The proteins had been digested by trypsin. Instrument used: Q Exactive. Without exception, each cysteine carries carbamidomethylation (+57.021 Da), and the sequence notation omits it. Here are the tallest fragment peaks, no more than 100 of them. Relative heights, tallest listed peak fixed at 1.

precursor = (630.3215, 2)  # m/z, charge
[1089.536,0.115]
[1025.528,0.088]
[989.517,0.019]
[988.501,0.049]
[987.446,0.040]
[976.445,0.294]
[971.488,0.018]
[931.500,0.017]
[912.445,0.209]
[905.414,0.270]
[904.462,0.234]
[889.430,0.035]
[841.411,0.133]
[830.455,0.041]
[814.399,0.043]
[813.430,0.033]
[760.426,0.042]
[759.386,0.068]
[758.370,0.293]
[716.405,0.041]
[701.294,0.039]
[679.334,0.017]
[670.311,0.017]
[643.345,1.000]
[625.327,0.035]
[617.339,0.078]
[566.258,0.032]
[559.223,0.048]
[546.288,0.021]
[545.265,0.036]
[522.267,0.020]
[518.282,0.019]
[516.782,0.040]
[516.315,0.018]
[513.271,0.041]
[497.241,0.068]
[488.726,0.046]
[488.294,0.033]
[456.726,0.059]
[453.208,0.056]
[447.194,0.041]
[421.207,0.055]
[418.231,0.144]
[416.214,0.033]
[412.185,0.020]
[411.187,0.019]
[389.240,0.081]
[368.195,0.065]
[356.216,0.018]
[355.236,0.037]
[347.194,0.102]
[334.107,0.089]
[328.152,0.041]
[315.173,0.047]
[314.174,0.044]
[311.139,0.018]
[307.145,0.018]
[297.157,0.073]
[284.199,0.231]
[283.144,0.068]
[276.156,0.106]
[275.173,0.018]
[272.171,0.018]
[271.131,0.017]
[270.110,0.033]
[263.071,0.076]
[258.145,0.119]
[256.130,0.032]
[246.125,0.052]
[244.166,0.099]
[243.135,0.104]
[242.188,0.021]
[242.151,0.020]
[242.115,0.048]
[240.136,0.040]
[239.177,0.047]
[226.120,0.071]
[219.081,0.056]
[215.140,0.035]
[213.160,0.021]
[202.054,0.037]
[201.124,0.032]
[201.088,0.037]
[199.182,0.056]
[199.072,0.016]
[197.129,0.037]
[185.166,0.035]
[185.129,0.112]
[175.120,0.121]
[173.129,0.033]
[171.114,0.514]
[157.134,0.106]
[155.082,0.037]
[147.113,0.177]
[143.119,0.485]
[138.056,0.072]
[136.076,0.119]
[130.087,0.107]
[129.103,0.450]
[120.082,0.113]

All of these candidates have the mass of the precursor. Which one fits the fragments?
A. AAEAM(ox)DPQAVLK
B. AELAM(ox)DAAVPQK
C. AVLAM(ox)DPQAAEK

C: AVLAM(ox)DPQAAEK. Compare the matched b and y ions: 2 for A, 4 for B and 16 for C.

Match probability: 99%
Explained peaks: y1-18 = 129.103; y1-17 = 130.087; a2 = 143.119; y1 = 147.113; internal LA-28 = 157.134; b2 = 171.114; internal LA = 185.129; internal VL-28 = 185.166; internal AE = 201.088; internal VL = 213.160; internal AM(ox) = 219.081; internal PQ = 226.120; y2-18 = 258.145; internal M(ox)D = 263.071; y2 = 276.156; b3 = 284.199; internal PQA = 297.157; internal AM(ox)D = 334.107; y3 = 347.194; b4 = 355.236; internal PQAA = 368.195; internal DPQA = 412.185; y4 = 418.231; y8-64^2 = 421.207; internal LAM(ox)D = 447.194; y8^2 = 453.208; y9-64^2 = 456.726; y9^2 = 488.726; internal PQAAE = 497.241; y10-64^2 = 513.271; y10^2 = 545.265; y5 = 546.288; y6-18 = 625.327; y6 = 643.345; y7 = 758.370; y8-64 = 841.411; y8 = 905.414; y9-64 = 912.445; y9 = 976.445; y10-64 = 1025.528; y10 = 1089.536